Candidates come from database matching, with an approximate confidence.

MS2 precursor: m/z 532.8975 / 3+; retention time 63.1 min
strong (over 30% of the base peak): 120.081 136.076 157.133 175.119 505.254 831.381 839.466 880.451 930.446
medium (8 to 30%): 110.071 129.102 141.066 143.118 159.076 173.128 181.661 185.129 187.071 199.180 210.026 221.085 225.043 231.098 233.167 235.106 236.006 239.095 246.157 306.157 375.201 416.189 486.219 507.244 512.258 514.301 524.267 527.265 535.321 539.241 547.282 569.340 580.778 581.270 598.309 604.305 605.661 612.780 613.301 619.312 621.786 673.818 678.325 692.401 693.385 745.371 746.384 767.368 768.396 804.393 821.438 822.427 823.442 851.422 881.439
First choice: ADADFM[Oxidation]VW[Dioxidation]THAER
Reliability: fairly confident, 90%
Other candidates: nothing close
Monoisotopic mass: 1595.6675 Da
Intensity explained: 28%
Bond coverage: 9 of 12
Protein: Coproheme decarboxylase (chdC, P9WL45)
Species: Mycobacterium tuberculosis
Stretches of unproven order: A1-D2, A3-D4, A11-E12
Annotation: 120.081 (Imm-F), 175.119 (y1), 930.446 (y7), 831.381 (y6), 159.076 (a2), 612.780 (y9^2), 187.071 (b2), 539.241 (y8^2), 613.301 (y5), 110.071 (Imm-H), 512.258 (y4), 507.244 (y8-64^2), 375.201 (y3), 416.189 (y6^2), 580.778 (y9-64^2)

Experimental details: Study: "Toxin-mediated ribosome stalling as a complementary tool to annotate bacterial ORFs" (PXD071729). The specimen is from Mycobacterium tuberculosis H37Rv. Peptides were produced with trypsin as the protease. The mass spectrometer used for acquisition was Orbitrap Eclipse.